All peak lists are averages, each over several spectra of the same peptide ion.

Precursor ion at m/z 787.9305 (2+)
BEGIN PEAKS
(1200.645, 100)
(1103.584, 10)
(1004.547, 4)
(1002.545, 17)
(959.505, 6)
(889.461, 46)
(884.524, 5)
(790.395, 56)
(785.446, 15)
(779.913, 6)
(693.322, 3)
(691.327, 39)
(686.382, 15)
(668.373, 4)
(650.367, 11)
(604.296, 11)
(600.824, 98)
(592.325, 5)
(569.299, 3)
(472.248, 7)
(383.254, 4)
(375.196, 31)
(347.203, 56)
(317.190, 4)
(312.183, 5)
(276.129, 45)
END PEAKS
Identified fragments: 317.190 [y3], 604.296 [y6], 691.327 [y7], 790.395 [y8], 889.461 [y9], 1002.545 [y10], 1103.584 [y11], 1200.645 [y12], 600.824 [y12(2+)], 650.367 [y13(2+)], 276.129 [b3], 375.196 [b4], 472.248 [b5], 686.382 [b7], 785.446 [b8], 884.524 [b9], 668.373 [b7-18], 347.203 [a4], 312.183 [int. PTL]
Putative peptide: FGAVPTLVVSSAEAAR [confident, 99%]
Calculated mass: 1573.8464 Da | Matched intensity: 95% | Order taken from the database: F1-A3, S11-E13, A14-R16

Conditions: The sample is from Zea mays. Fragmentation was done with CID.